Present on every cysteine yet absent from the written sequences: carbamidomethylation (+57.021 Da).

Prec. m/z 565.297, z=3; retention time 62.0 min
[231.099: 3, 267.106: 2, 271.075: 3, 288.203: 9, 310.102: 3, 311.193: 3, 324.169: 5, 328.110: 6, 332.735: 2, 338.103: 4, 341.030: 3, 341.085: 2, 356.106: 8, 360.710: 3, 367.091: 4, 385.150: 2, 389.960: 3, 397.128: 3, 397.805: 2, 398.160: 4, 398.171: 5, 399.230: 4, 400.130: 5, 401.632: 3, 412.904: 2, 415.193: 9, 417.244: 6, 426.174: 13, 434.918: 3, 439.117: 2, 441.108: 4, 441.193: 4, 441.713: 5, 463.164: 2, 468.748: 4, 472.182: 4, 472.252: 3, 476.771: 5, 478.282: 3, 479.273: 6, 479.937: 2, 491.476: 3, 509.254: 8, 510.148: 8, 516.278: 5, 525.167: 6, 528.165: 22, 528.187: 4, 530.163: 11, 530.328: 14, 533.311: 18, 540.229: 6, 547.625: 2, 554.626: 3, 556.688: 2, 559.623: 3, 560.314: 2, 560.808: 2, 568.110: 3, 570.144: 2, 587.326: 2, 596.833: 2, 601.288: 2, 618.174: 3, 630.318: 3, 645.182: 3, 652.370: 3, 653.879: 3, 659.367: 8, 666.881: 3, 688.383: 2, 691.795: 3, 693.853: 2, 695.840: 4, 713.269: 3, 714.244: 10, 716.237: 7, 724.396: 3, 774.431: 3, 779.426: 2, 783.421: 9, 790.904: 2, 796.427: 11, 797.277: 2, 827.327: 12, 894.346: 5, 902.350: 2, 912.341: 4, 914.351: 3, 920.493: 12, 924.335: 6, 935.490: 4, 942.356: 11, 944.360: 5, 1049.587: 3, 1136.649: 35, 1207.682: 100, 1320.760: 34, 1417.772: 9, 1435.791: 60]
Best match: EEDLAALRHEIELR (high)
PTMs: none; Formula: C72H120N22O25; Calculated monoisotopic mass: 1692.8795 Da; Matched intensity: 52%; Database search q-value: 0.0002; From protein: Dynamin-like GTPase OPA1, mitochondrial (OPA1, A0A3Q1LJL3); Taxon: Bos taurus; Observed mass: 1692.869 Da; Order taken from the database: L13-R14
Identified fragments: {"y2+": 288.203, "y3+": 417.244, "y4+": 530.328, "y5+": 659.367, "y6+": 796.427, "y7++": 476.771, "y8++": 533.311, "y9+": 1136.649, "y10+": 1207.682, "y11+": 1320.760, "y12+": 1435.791, "y12+++": 479.273, "y3-H2O+": 399.230, "y7-NH3+": 935.490, "y9-NH3++": 560.314, "y11-NH3++": 652.370, "y12-H2O+": 1417.772, "b3-H2O+": 356.106, "b5-H2O+": 540.229, "b9-H2O++": 509.254, "b11-H2O++": 630.318, "a2+": 231.099, "precursor-NH3+++": 559.623, "int(HE)": 267.106}

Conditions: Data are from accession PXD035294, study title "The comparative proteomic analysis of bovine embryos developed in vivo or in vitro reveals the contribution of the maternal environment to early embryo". Material from Bos taurus was analysed. Protease used: trypsin. Which instrument? timsTOF.